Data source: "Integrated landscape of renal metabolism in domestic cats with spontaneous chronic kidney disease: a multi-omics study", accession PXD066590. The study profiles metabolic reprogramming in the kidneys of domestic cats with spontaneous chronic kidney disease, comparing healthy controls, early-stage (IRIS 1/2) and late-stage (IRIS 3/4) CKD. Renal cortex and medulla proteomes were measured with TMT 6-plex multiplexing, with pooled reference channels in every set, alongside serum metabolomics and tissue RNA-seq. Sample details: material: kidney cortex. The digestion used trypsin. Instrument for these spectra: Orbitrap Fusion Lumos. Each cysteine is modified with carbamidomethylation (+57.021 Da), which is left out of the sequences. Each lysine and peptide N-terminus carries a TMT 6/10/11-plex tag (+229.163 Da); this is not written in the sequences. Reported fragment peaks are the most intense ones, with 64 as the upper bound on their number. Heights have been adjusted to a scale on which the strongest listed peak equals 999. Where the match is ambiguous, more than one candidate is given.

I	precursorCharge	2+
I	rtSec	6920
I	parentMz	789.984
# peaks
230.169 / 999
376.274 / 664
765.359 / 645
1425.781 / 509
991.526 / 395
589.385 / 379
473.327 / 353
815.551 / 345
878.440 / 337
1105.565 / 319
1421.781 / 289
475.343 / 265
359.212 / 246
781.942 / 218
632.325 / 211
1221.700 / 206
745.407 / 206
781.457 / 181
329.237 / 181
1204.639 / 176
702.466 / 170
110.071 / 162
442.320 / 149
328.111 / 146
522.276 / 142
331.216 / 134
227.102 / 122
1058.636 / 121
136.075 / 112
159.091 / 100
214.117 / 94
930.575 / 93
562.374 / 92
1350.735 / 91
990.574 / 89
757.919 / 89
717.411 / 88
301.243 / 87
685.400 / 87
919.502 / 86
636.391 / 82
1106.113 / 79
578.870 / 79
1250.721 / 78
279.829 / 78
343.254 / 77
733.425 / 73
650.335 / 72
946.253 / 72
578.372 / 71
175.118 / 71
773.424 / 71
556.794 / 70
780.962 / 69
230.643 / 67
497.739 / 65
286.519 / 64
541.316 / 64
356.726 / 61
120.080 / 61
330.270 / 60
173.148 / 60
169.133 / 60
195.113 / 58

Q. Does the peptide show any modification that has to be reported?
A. None to report.

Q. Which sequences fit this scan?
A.
#1 VLFSSNGGIVK (near certain, 99%)

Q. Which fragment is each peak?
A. 376.274 [y1], 475.343 [y2], 702.466 [y5], 990.574 [y8], 1250.721 [y10], 329.237 [b1], 442.320 [b2], 589.385 [b3], 991.526 [b8], 301.243 [a1], 120.080 [imm. F], 230.169 [tag ion]

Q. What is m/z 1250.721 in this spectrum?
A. The ion y10 accounts for m/z 1250.721: the last 10 residues (LFSSNGGIVK), charge 1+.

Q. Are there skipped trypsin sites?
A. Count: 0.